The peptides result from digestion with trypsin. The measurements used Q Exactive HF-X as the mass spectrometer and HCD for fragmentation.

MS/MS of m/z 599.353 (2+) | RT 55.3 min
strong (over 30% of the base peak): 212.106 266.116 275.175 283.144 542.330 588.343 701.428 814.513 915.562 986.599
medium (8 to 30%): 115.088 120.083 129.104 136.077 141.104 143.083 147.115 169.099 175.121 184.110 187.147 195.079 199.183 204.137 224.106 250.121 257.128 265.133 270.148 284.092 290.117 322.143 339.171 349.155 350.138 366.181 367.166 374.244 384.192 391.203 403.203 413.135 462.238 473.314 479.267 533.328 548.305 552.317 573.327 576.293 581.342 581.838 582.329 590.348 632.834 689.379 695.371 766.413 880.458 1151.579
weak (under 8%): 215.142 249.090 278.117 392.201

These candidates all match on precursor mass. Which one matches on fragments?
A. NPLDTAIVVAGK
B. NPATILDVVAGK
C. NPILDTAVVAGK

Option: B; peptide: NPATILDVVAGK. Count the b and y ions that match: 8 for A, 14 for B and 8 for C.

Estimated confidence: near certain
Peak labels: 129.104 y1-H2O; 141.104 PA-CO internal; 147.115 y1; 169.099 PA internal; 184.110 a2; 187.147 TI-CO internal; 195.079 b2-NH3; 204.137 y2; 212.106 b2; 215.142 TI internal; 265.133 b3-H2O; 266.116 b3-NH3; 270.148 PAT internal; 275.175 y3; 283.144 b3; 366.181 b4-H2O; 367.166 b4-NH3; 374.244 y4; 384.192 b4; 473.314 y5; 479.267 b5-H2O; 533.328 y11-H2O(2+); 542.330 y11(2+); 588.343 y6; 590.348 parent-H2O(2+); 701.428 y7; 814.513 y8; 915.562 y9; 986.599 y10